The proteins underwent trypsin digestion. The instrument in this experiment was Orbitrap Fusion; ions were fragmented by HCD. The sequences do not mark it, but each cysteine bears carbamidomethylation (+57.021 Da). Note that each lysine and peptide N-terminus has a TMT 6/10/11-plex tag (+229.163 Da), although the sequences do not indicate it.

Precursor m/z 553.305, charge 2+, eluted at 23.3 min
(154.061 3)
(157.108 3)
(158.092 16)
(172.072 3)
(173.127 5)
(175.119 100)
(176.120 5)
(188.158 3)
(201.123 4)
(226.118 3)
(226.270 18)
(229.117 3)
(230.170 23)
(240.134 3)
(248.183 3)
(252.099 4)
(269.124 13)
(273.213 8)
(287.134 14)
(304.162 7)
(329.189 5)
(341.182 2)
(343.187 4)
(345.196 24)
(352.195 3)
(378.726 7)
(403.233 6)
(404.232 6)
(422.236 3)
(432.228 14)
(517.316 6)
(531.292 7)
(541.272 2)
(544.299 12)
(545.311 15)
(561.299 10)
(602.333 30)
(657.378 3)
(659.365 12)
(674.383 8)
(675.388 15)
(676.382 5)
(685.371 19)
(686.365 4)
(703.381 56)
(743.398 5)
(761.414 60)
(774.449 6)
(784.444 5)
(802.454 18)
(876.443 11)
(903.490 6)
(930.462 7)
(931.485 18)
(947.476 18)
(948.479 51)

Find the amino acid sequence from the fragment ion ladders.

Precursor m/z 553.305 at 2+ works out to 1104.595 Da neutral mass.

With water plus a proton (19.018) as the starting point, the y ladder from the C-terminus reads:
y1 175.119: +156.101 = R
y2 304.162: +129.043 = E
y3 403.233: +99.071 = V
y5 561.299: +158.066 = a gap that fits A + S, or G + T (order open)
y6 674.383: +113.084 = L/I
y7 761.414: +87.031 = S
What is left from the last y ion to MH+: 344.19 = D with the terminal +229.16

The b series is read from the N-terminus and starts from a proton (1.007):
b1 345.196: +344.189 = D with the terminal +229.16
b2 432.228: +87.032 = S
b3 545.311: +113.083 = L/I
b4 602.333: +57.022 = G
b5 703.381: +101.048 = T
b6 802.454: +99.073 = V
b7 931.485: +129.031 = E
From the final b ion to the whole peptide (MH+ minus water): 156.11 = R

The sequence assigned to this spectrum is DSLGTVER, and its computed mass is 1104.598 Da. These steps cannot tell L from I.

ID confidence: 99%
Fragment annotation:
y1-H2O+ 157.108
y1-NH3+ 158.092
int SL-CO 173.127
y1+ 175.119
y1+ iso1 176.120
int SL 201.123
int VE 229.117
whole tag 230.170
y2-NH3+ 287.134
y2+ 304.162
b1+ 345.196
y3+ 403.233
a2+ 404.232
b2+ 432.228
a3+ 517.316
precursor-H2O++ 544.299
b3+ 545.311
y5+ 561.299
b4+ 602.333
y6+ 674.383
a5+ 675.388
b5-H2O+ 685.371
b5+ 703.381
y7-H2O+ 743.398
y7+ 761.414
a6+ 774.449
b6-H2O+ 784.444
b6+ 802.454
b7+ 931.485